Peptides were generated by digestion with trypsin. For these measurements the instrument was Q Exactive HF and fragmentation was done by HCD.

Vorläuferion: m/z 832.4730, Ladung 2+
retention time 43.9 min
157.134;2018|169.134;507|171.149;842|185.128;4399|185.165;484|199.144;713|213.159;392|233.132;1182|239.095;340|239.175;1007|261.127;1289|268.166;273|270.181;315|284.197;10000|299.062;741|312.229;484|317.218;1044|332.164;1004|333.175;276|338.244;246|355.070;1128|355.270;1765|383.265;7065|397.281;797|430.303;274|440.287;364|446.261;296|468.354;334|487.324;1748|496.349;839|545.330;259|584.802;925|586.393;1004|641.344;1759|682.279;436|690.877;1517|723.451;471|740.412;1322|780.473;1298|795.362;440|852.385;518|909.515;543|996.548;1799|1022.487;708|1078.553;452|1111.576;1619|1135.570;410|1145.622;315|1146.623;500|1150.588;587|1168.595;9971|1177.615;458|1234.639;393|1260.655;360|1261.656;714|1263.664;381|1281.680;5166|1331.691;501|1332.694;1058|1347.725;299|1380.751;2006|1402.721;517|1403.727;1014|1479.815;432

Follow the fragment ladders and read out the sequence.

In neutral form, the 2+ precursor at m/z 832.4730 has a mass of 1662.931 Da.

y series | from C-terminus | start H2O + H+ (19.018):
y? 317.218: +298.200 = a gap, left open
y? 430.303: +113.085 = L/I
y? 487.324: +57.021 = G
y? 586.393: +99.069 = V
y? 723.451: +137.058 = H
y? 780.473: +57.022 = G
y? 909.515: +129.042 = E
y? 996.548: +87.033 = S
y? 1111.576: +115.028 = D
y? 1168.595: +57.019 = G
y? 1281.680: +113.085 = L/I
y? 1380.751: +99.071 = V
y? 1479.815: +99.064 = V
Interval from the last y ion to the full peptide (MH+): 184.12 = a gap that may be A + L/I (this step gives no order)

b series, read from the N-terminus, starting from a proton (1.007):
b2 185.128: +184.121 = a gap that may be A + L/I (this step gives no order)
b3 284.197: +99.069 = V
b4 383.265: +99.068 = V
b5 496.349: +113.084 = L/I
b? 1078.553: +582.204 = a gap, left open
b? 1177.615: +99.062 = V
b? 1234.639: +57.024 = G
b? 1347.725: +113.086 = L/I
From the end of the b ladder to the whole peptide (MH+, less water): 298.20 = a gap, left open

That gives <gap 184.121>VVLGDSEGHVGL<gap 298.200>; these steps do not settle the rest. Read L as L or I.

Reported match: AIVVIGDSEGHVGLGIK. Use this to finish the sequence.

The gap of 184.121 is AI, calculated 184.121.
The gap of 298.200 is GIK, calculated 298.200.
Calculated mass 1662.930 Da; observed 1662.931 Da.

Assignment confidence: 99%
Peaks accounted for: {"157.134": "a2", "171.149": "internal VV-CO", "185.128": "b2", "185.165": "internal IV-CO", "199.144": "internal VV", "213.159": "internal IV", "270.181": "internal VIG", "284.197": "b3", "312.229": "internal IVV", "317.218": "y3", "355.270": "a4", "383.265": "b4", "430.303": "y4", "468.354": "a5", "487.324": "y5", "496.349": "b5", "584.802": "y12++", "586.393": "y6", "641.344": "y13++", "690.877": "y14++", "723.451": "y7", "740.412": "y15++", "780.473": "y8", "909.515": "y9", "996.548": "y10", "1078.553": "b11", "1111.576": "y11", "1150.588": "y12-H2O", "1168.595": "y12", "1177.615": "b12", "1234.639": "b13", "1263.664": "y13-H2O", "1281.680": "y13", "1347.725": "b14", "1380.751": "y14", "1479.815": "y15"}